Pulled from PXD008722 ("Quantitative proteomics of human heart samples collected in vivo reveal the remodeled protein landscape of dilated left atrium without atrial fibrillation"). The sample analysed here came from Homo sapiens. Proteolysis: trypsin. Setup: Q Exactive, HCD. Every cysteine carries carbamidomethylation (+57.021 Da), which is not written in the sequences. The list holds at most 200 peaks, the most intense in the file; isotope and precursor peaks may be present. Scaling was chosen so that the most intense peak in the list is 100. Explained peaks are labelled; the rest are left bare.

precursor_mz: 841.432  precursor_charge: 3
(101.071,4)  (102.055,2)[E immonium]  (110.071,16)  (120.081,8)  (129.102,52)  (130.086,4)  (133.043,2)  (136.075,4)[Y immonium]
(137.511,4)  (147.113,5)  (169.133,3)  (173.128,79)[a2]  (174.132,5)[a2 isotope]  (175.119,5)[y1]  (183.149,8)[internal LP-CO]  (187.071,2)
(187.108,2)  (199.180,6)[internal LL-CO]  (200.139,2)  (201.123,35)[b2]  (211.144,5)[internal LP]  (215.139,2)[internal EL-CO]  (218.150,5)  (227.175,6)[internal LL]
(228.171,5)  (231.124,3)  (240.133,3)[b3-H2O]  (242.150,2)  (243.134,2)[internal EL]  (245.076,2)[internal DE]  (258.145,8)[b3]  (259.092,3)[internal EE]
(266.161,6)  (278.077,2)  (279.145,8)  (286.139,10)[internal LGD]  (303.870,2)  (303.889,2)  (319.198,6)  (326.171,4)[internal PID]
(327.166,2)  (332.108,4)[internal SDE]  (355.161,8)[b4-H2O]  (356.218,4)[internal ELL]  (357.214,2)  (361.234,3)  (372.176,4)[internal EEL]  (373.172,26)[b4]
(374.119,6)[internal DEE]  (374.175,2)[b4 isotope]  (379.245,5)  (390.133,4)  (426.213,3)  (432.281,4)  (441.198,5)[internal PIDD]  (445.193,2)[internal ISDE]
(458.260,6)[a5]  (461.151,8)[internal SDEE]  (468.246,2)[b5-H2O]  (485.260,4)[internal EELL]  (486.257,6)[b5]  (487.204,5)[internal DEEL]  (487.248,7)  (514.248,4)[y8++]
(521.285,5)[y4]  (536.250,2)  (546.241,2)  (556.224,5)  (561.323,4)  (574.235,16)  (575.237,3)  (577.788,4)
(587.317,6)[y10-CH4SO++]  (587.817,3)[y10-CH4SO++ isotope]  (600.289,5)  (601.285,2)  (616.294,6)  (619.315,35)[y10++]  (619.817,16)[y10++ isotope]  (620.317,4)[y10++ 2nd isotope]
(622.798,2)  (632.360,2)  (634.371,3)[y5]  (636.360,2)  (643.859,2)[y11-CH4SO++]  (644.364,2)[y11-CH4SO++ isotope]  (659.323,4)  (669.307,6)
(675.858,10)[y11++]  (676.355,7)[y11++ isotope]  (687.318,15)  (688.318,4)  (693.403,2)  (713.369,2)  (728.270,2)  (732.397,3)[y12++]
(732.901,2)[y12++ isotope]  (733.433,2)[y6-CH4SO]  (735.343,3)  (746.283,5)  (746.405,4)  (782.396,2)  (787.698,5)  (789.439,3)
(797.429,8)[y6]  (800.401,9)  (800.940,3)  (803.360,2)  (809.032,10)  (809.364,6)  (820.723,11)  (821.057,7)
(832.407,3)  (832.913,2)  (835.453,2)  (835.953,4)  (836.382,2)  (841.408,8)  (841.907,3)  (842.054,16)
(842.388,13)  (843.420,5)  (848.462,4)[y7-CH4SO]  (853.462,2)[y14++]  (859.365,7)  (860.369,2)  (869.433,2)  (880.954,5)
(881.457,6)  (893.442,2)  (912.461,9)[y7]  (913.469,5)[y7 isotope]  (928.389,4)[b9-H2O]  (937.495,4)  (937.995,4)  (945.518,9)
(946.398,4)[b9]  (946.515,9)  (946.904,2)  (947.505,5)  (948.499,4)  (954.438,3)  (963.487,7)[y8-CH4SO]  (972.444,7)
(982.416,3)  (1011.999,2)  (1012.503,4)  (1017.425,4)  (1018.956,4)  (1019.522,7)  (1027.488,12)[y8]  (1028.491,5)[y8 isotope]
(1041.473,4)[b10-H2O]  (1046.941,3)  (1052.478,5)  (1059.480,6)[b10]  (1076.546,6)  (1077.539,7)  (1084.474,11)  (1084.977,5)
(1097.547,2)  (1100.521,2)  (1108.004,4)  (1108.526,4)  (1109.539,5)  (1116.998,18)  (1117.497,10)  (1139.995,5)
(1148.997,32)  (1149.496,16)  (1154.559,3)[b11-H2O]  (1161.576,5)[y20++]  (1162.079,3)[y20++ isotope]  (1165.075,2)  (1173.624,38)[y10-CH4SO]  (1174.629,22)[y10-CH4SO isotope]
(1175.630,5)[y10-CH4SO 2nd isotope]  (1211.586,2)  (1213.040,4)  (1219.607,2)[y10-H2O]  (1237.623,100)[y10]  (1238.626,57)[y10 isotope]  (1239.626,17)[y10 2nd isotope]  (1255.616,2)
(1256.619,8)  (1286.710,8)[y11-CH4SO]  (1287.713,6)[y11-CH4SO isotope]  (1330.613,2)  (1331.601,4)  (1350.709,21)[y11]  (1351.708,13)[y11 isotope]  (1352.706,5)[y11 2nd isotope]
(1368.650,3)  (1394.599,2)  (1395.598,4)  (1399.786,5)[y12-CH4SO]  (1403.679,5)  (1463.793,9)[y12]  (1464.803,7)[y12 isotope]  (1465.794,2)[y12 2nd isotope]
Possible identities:
* SLGDISDEELLLPIDDYLAM(+15.99)KR	confident, 99%
Formula: C110H180N26O39S
Cleavages seen: 15 of 21
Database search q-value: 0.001
Taxon: Homo sapiens
Likely interfering peptide: VKEMNERLEDEEEM(+15.99)NAELTAK (3+), giving y1 at 147.113, y2 at 218.150, b2 at 228.171, y3 at 319.198, b3 at 357.214, y4 at 432.281, y5 at 561.323, y6 at 632.360, y7 at 746.405, y8 at 893.442, y12 at 1395.598